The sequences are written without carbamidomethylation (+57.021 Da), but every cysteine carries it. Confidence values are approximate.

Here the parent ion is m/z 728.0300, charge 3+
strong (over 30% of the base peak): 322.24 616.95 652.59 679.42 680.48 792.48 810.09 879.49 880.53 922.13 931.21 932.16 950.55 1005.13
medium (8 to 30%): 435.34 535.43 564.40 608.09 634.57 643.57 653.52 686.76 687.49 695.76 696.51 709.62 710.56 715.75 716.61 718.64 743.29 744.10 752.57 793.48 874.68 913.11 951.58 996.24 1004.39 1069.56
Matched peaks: 322.24 = y(2), 435.34 = y(3), 564.40 = y(4), 679.42 = y(5), 792.48 = y(6), 879.49 = y(7), 950.55 = y(8), 1069.56 = b(10), 535.43 = b(10)^2, 616.95 = b(11)^2, 652.59 = b(12)^2, 695.76 = b(13)^2, 752.57 = b(14)^2, 810.09 = b(15)^2, 874.68 = b(16)^2, 931.21 = b(17)^2, 1004.39 = b(18)^2, 643.57 = b(12)-H2O^2, 922.13 = b(17)-H2O^2, 680.48 = y(5)+i, 793.48 = y(6)+i, 880.53 = y(7)+i, 951.58 = y(8)+i
Likeliest peptide: IHTVSSPFAEYASLDELFR - almost certain, 99%
Mods: none
Calculated mass: 2181.0742 Da
Error: -2.8 ppm
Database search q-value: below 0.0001
Observed mass: 2181.068 Da

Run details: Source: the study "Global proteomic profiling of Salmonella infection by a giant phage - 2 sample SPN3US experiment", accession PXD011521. Protease for the digest: trypsin. These spectra were measured on LTQ Orbitrap Velos. Fragments were measured at unit resolution, so match them within 0.5 m/z.